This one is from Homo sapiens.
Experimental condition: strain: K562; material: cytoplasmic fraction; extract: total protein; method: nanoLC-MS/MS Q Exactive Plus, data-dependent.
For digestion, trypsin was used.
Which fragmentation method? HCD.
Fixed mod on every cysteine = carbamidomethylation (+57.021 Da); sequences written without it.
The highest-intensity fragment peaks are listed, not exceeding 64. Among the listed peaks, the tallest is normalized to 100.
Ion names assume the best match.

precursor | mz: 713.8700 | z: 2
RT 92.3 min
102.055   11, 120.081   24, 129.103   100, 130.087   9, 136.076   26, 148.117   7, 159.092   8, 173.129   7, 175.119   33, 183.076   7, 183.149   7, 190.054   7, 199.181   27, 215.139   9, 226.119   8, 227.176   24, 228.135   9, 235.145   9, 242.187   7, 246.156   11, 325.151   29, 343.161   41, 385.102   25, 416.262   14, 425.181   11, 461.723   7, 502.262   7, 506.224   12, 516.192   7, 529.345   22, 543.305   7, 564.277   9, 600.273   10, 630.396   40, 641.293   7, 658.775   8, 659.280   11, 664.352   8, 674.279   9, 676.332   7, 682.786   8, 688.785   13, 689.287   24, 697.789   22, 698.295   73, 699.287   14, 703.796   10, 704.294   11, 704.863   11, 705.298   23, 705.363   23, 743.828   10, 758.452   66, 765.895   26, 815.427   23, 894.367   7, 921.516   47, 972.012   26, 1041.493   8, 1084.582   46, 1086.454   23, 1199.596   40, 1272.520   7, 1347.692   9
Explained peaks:
175.119,y1 +R
246.156,y2 +A
416.262,y4 +GL
529.345,y5 +L
630.396,y6 +T
758.452,y7 +Q
921.516,y8 +Y
1084.582,y9 +Y
1199.596,y10 +D
664.352,y11^2+ +K
228.135,b2 +[Acetyl]-GK
343.161,b3 +D
506.224,b4 +Y
325.151,b3-18
704.863,precursor-18^2+
705.363,precursor-17^2+
136.076,imm. Y
Likeliest peptide: [Acetyl]-GKDYYQTLGLAR
P(correct): 99%
Chemical formula: C64H99N17O20
Calculated mass: 1425.7252 Da
Error: +0.2 ppm
Organism: Homo sapiens
Neutral mass: 1425.725 Da